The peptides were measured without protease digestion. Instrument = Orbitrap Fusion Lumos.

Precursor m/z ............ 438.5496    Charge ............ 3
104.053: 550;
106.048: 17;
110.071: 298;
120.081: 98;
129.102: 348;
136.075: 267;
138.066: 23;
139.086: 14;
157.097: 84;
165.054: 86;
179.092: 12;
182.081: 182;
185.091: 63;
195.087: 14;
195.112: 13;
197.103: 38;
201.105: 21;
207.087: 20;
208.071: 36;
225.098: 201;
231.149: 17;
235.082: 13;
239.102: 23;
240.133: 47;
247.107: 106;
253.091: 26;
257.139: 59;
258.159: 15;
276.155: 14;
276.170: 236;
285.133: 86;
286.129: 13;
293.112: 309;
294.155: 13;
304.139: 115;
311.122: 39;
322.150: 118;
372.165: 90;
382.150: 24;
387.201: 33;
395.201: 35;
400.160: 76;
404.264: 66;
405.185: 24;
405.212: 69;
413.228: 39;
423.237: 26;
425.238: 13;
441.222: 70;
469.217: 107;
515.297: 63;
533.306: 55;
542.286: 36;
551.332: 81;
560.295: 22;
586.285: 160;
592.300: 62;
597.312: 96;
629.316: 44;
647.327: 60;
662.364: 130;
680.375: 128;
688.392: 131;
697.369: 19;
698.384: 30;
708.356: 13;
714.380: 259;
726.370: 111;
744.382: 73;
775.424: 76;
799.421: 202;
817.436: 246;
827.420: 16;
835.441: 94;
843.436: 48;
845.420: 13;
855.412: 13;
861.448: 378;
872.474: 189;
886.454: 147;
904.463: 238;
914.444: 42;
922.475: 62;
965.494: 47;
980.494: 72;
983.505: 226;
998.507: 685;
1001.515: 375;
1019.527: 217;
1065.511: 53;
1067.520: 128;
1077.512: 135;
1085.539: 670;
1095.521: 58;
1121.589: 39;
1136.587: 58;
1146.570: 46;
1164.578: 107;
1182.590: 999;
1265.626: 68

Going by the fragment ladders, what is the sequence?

From precursor m/z 438.5496 and charge 3+, the neutral mass comes to 1312.627 Da.

y series, read from the C-terminus, beginning at water plus a proton (19.018):
y1 182.081: +163.063 = Y
y2 311.122: +129.041 = E
y4 586.285: +275.163 = a mass that would fit F + K
y5 714.380: +128.095 = K
y6 861.448: +147.068 = F
y7 998.507: +137.059 = H
y8 1085.539: +87.032 = S
y9 1182.590: +97.051 = P
Subtracting the last y ion from MH+: 131.04 = M

That gives MPSHFK[275.163 Da]EY; these steps do not settle the rest.

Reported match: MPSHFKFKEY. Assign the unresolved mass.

- FK: calculated 275.163, observed 275.163
Peptide mass: 1312.627 Da (calculated).

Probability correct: 99%
Peak labels: 1182.590 [y9+], 998.507 [y7+], 1085.539 [y8+], 104.053 [imm. M], 861.448 [y6+], 293.112 [y2-H2O+], 110.071 [imm. H], 136.075 [imm. Y], 714.380 [y5+], 276.170 [internal FK], 225.098 [internal SH], 182.081 [y1+], 586.285 [y4+], 1067.520 [y8-H2O+], 322.150 [internal PSH], 304.139 [internal PSH-H2O], 1164.578 [y9-H2O+], 469.217 [internal PSHF], 120.081 [imm. F], 597.312 [internal PSHFK], 372.165 [internal SHF], 285.133 [y4-NH3++], 157.097 [internal PS-CO], 551.332 [internal FKFK], 744.382 [internal PSHFKF], 980.494 [y7-H2O+], 405.212 [internal FKE], 404.264 [internal KFK], 185.091 [internal PS], 533.306 [internal KFKE], 843.436 [y6-H2O+], 413.228 [internal HFK], 311.122 [y2+], 197.103 [internal SH-CO], 387.201 [internal FKE-H2O], 423.237 [internal FKF], 560.295 [internal HFKF], 201.105 [a2+], 207.087 [internal SH-H2O]